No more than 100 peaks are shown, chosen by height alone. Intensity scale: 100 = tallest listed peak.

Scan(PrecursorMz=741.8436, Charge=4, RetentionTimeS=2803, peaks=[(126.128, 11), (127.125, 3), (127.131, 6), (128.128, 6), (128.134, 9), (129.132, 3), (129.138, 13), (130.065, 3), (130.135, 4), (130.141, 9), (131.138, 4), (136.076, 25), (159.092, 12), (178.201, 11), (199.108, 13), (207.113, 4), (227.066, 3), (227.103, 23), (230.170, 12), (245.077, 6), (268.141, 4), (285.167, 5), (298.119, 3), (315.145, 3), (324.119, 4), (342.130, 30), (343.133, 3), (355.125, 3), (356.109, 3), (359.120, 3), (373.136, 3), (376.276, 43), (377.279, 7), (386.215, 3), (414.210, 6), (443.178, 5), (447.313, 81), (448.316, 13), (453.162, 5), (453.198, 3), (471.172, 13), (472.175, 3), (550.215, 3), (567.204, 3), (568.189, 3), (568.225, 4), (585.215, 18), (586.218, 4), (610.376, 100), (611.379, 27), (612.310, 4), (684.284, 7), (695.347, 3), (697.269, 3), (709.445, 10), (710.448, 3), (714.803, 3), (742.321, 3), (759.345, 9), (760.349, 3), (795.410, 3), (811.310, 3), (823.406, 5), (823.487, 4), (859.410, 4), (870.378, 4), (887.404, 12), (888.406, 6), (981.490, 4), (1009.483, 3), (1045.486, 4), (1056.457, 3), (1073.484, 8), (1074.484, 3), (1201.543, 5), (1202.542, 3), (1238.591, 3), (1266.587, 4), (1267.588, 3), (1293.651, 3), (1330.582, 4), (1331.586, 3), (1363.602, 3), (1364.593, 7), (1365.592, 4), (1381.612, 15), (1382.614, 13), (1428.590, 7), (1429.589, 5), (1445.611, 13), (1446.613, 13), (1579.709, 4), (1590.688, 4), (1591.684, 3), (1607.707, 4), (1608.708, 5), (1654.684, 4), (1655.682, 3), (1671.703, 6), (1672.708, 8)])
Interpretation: QREPTM(+15.99)QWQEDPEPEDENVYAK(+229.16) - confident, 99%
Chemical formula: C124[13C]4H191N32[15N]O46S | Calculated monoisotopic mass: 2963.3446 Da | Mass error: +0.2 ppm | Cleavages seen: 15 of 21 | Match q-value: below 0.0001 | From protein: NADH dehydrogenase [ubiquinone] 1 beta subcomplex subunit 11, mitochondrial (Ndufb11, O09111) | Protein positions: 46-67 | Protein's organism: Mus musculus
Ion assignments: 376.28 -> y1 +K(+229.16); 447.31 -> y2 +A; 610.38 -> y3 +Y; 709.45 -> y4 +V; 823.49 -> y5 +N; 1293.65 -> y9; 285.17 -> b2 +QR; 414.21 -> b3 +E; 612.31 -> b5 +PT; 759.35 -> b6 +M(+15.99); 887.40 -> b7 +Q; 1073.48 -> b8 +W; 1201.54 -> b9 +Q; 1330.58 -> b10 +E; 1445.61 -> b11 +D; 1671.70 -> b13 +PE; 268.14 -> b2-NH3; 695.35 -> b6-CH4SO; 823.41 -> b7-CH4SO; 870.38 -> b7-NH3; 1009.48 -> b8-CH4SO; 1056.46 -> b8-NH3; 1266.59 -> b10-CH4SO; 1381.61 -> b11-CH4SO; 1428.59 -> b11-NH3; 714.80 -> b11-NH3²⁺; 1607.71 -> b13-CH4SO; 1654.68 -> b13-NH3; 386.22 -> a3; 859.41 -> a7; 1045.49 -> a8; 199.11 -> internal PT; 227.07 -> internal ED-H2O; 227.10 -> internal EP; 245.08 -> internal ED; 315.15 -> internal QW; 324.12 -> internal EDP-H2O; 342.13 -> internal EDP; 355.13 -> internal QED-H2O; 359.12 -> internal DEN; 373.14 -> internal QED; 453.20 -> internal PEPE; 471.17 -> internal EDPE; 568.23 -> internal PEPED; 585.22 -> internal PEDEN; 684.28 -> internal PEDENV; 697.27 -> internal PEPEDE; 136.08 -> immonium Y; 159.09 -> immonium W; 230.17 -> cleaved tag; 126.13 -> tag reporter; 127.13 -> tag reporter; 127.13 -> tag reporter; 128.13 -> tag reporter; 128.13 -> tag reporter; 129.13 -> tag reporter; 129.14 -> tag reporter; 130.14 -> tag reporter; 130.14 -> tag reporter; 131.14 -> tag reporter; 343.13 -> internal EDP iso1; 377.28 -> y1 iso1; 448.32 -> y2 iso1; 472.18 -> internal EDPE iso1; 586.22 -> internal PEDEN iso1; 611.38 -> y3 iso1; 710.45 -> y4 iso1; 760.35 -> b6 iso1; 888.41 -> b7 iso1; 1074.48 -> b8 iso1; 1202.54 -> b9 iso1; 1267.59 -> b10-CH4SO iso1; 1331.59 -> b10 iso1; 1382.61 -> b11-CH4SO iso1; 1429.59 -> b11-NH3 iso1; 1446.61 -> b11 iso1; 1608.71 -> b13-CH4SO iso1; 1655.68 -> b13-NH3 iso1; 1672.71 -> b13 iso1

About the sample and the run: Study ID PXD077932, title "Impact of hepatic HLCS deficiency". The sample under study is from Mus musculus. Recorded for this sample: run type: fraction series; material: liver; genotype: Hlcs floxed; time: 24 h fasted; tmt mix: eGFP-injected control and iCre-injected Hlcs liver knockout; fraction: 17. Digestion enzyme: trypsin. Mass spectrometer: Orbitrap Fusion Lumos. Fragmentation method: HCD.